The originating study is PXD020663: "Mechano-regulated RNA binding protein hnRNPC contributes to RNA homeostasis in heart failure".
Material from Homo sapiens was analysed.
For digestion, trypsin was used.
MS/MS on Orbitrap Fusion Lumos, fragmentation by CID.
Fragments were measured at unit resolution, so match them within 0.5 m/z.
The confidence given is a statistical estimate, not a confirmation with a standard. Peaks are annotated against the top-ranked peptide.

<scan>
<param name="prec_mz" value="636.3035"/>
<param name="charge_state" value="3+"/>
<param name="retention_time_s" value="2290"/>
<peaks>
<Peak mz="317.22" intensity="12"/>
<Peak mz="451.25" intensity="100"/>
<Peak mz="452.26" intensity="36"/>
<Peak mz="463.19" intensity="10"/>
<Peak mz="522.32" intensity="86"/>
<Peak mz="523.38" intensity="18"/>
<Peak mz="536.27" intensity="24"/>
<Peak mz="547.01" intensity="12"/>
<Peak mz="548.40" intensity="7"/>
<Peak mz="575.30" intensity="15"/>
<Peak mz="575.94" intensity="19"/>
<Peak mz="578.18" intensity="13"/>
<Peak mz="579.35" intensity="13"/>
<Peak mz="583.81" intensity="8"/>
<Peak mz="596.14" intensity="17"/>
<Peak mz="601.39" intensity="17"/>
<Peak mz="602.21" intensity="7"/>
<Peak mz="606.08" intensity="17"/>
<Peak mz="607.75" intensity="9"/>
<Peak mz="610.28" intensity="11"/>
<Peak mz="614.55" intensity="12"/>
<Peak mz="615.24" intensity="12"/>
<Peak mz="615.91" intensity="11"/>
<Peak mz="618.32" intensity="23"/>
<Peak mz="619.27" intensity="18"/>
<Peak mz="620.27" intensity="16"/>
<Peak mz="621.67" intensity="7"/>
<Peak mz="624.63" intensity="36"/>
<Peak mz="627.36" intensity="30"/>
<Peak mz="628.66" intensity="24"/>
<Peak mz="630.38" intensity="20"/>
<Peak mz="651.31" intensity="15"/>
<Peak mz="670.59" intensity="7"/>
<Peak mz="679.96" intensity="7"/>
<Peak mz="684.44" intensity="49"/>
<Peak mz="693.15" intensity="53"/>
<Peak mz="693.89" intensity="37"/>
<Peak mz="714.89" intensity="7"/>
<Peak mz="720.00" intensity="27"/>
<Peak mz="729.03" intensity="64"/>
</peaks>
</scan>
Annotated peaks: 451.25 y1, 452.26 y1 isotope, 522.32 y2, 523.38 y2 isotope, 578.18 b10++, 628.66 b11++, 630.38 precursor-H2O+++, 651.31 y3, 684.44 b12-H2O++, 693.15 b12++, 729.03 b13++
Suggested sequence: YSHSYLSDSDTEAK[TMTpro] (about even, 55%)
Observed mass: 1905.889 Da